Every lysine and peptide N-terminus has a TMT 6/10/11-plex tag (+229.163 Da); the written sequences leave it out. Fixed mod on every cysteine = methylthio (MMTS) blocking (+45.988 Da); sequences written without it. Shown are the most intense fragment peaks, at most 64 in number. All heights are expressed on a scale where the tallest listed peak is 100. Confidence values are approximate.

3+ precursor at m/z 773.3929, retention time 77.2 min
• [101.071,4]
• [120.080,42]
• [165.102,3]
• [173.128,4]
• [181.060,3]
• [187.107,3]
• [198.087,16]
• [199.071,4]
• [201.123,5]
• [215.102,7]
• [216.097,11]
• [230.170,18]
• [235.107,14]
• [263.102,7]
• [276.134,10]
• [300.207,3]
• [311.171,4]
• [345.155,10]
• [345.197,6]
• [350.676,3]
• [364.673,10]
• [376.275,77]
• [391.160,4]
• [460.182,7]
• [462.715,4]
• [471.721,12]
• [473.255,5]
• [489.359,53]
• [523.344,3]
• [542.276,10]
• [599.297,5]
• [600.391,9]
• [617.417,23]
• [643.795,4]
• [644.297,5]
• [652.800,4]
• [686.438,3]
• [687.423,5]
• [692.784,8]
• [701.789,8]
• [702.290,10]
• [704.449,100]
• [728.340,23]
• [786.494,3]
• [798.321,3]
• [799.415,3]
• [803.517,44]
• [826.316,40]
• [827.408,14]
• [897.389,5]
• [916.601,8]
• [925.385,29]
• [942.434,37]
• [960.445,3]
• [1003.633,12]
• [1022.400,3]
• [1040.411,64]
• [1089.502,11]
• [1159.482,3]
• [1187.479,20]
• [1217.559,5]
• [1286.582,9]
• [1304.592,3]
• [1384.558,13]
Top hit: DQS[Phospho]GEVDFQSLVSQLK (0.99)
Calculated monoisotopic mass: 2317.1609 Da
Intensity explained: 87%
Bond coverage: 13 of 15
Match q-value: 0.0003
Measured neutral mass: 2317.157 Da
Residues whose order the peaks leave open: S3-E5
Peak labels: y1 (376.275), y2 (489.359), y3 (617.417), y4 (704.449), y5 (803.517), y6 (916.601), y7 (1003.633), b1 (345.197), b2 (473.255), b5 (826.316), b6 (925.385), b7 (1040.411), b8 (1187.479), y3-NH3 (600.391), y4-H2O (686.438), y4-NH3 (687.423), y5-NH3 (786.494), b3-H3PO4 (542.276), b4-H3PO4 (599.297), b5-H3PO4 (728.340), b6-H3PO4 (827.408), b7-H3PO4 (942.434), b7-H2O (1022.400), b8-H3PO4 (1089.502), b9-H3PO4 (1217.559), b10-H3PO4 (1304.592), b10-H2O (1384.558), a5 (798.321), a6 (897.389), a8 (1159.482), internal-SL-CO (173.128), internal-VS (187.107), internal-QS-H2O (198.087), internal-SL (201.123), internal-VD (215.102), internal-QS (216.097), internal-DF-CO (235.107), internal-DF (263.102), internal-FQ (276.134), internal-DFQ (391.160), imm(Q) (101.071), imm(F) (120.080), cleaved tag (230.170)

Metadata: Derived from Mus musculus. Sample details: strain: C57BL/6J; material: quadriceps muscle; extract: TiO2 phosphopeptide enrichment (acetyl-lysine flow-through); sex: female; mixed groups: young, aged, aged + Corylin, pooled reference. Digestion protease: trypsin. Data acquired on Orbitrap Fusion Lumos.